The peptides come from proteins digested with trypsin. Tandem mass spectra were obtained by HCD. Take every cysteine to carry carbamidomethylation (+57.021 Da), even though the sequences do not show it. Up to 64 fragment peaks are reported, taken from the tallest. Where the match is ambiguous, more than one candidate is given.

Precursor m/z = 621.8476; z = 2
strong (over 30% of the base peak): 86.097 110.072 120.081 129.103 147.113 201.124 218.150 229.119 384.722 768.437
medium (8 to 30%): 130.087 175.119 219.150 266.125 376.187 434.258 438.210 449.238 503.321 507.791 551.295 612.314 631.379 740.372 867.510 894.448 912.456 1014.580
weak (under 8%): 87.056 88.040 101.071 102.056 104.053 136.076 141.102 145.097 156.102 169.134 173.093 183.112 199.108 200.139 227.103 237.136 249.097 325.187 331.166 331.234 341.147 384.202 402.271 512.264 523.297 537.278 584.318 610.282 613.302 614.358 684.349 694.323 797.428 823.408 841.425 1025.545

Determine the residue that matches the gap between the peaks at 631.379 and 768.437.
A difference of 137.058 is observed; it matches histidine (H), residue mass 137.059.

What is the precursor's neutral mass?
1241.681 Da, obtained as 2 × (m/z − 1.00728).

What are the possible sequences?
{"DIFVHQTAIAK": "near certain"}

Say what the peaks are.
147.113: y1
218.150: y2
331.234: y3
402.271: y4
503.321: y5
631.379: y6
768.437: y7
384.722: y7++
867.510: y8
434.258: y8++
1014.580: y9
507.791: y9++
229.119: b2
376.187: b3
612.314: b5
740.372: b6
841.425: b7
912.456: b8
1025.545: b9
129.103: y1-H2O
130.087: y1-NH3
200.139: y2-H2O
614.358: y6-NH3
823.408: b7-H2O
894.448: b8-H2O
88.040: a1
201.124: a2
584.318: a5
145.097: internal-TA-CO
173.093: internal-TA
237.136: internal-VH
266.125: internal-HQ
384.202: internal-FVH
438.210: internal-HQTA
512.264: internal-FVHQ
86.097: immonium L/I
101.071: immonium Q
110.072: immonium H
120.081: immonium F

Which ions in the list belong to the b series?
b2, b3, b5, b6, b7, b8 and b9.

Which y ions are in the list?
y1, y2, y3, y4, y5, y6, y7, y8 and y9.

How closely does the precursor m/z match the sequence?
Calculated m/z 621.8457 implies an error of +3.1 ppm.

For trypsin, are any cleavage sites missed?
No.